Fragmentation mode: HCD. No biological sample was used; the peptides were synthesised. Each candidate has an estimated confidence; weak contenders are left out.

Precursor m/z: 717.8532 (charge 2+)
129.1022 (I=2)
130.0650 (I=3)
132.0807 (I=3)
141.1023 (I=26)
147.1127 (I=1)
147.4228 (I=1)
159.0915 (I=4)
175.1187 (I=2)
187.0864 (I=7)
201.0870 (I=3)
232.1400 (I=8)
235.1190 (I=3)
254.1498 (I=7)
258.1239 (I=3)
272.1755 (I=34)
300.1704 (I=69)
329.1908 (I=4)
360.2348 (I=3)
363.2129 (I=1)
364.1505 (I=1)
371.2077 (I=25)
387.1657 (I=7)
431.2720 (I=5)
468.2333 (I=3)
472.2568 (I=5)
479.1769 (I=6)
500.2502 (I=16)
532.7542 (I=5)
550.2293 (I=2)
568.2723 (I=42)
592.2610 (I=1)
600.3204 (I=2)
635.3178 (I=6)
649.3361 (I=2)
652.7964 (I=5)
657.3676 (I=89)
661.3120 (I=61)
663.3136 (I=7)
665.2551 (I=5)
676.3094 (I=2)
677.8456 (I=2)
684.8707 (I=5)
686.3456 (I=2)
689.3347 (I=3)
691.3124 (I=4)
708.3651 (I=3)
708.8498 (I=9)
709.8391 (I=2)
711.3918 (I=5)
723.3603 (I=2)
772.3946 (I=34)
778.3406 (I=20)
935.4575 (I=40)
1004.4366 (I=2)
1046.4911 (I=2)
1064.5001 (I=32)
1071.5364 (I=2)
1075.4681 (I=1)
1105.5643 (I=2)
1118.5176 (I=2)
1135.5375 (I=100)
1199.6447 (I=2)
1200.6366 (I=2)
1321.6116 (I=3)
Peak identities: 175.1187 [y1 +R]; 232.1400 [y2 +G]; 360.2348 [y3 +K]; 431.2720 [y4 +A]; 657.3676 [y6 +PE]; 329.1908 [y6^2]; 772.3946 [y7 +D]; 935.4575 [y8 +Y]; 468.2333 [y8^2]; 1064.5001 [y9 +E]; 532.7542 [y9^2]; 1135.5375 [y10 +A]; 568.2723 [y10^2]; 1321.6116 [y11 +W]; 661.3120 [y11^2]; 300.1704 [b2 +IW]; 371.2077 [b3 +A]; 500.2502 [b4 +E]; 663.3136 [b5 +Y]; 778.3406 [b6 +D]; 1004.4366 [b8 +PE]; 1075.4681 [b9 +A]; 1046.4911 [y9-H2O]; 1118.5176 [y10-NH3]; 652.7964 [y11-NH3^2]; 272.1755 [a2]; 472.2568 [a4]; 635.3178 [a5]; 708.8498 [precursor-H2O^2]; 201.0870 [int(AE)]; 258.1239 [int(WA)]; 364.1505 [int(AEY)]; 387.1657 [int(WAE)]; 479.1769 [int(AEYD)]; 550.2293 [int(WAEY)]; 159.0915 [imm. W]
Leading candidate: IWAEYDPEAKGR (prob. 0.99)
Molecular formula: C65H95N17O20
Monoisotopic mass: 1433.6939 Da
Error: -1.4 ppm
Explained intensity: 87%
Backbone bonds with an ion: 10 of 11
Observed mass: 1433.692 Da
Residues whose order the peaks leave open: P7-E8